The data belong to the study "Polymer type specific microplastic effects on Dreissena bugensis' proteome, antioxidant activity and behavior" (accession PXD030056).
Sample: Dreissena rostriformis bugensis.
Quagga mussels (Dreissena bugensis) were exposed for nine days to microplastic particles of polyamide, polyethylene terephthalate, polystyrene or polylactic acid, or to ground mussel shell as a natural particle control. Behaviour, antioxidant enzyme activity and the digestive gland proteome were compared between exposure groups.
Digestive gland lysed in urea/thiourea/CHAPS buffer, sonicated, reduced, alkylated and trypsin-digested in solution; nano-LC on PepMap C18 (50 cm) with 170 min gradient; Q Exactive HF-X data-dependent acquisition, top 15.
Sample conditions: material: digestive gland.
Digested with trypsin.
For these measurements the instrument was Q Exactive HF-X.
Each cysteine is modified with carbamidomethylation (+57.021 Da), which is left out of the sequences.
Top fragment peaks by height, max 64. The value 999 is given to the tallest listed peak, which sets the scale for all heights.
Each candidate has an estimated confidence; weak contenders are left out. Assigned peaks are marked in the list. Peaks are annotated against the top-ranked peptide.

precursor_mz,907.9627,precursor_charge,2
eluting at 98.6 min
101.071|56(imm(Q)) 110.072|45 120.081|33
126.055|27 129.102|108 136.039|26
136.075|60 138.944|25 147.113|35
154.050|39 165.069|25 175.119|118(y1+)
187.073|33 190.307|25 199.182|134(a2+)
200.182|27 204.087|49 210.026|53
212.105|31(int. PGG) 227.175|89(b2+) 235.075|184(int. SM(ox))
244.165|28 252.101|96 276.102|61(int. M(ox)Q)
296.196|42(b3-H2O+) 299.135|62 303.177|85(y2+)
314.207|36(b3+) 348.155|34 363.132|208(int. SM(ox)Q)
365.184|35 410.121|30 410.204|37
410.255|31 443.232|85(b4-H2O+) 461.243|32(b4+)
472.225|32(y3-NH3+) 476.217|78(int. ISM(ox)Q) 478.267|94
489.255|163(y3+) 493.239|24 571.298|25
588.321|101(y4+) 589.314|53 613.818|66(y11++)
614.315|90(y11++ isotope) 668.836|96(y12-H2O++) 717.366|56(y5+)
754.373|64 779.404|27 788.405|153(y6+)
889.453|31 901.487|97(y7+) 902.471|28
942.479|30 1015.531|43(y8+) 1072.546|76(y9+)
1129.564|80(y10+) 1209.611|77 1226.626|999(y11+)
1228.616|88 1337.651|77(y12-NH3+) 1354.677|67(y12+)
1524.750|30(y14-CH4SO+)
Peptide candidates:
1. IISM(ox)QPGGNLAEVWQR 0.99
Modified residues: oxidation on M4; Molecular formula: C79H127N23O24S; Monoisotopic mass: 1813.9145 Da; Mass error: -2.0 ppm; Explained intensity: 70%; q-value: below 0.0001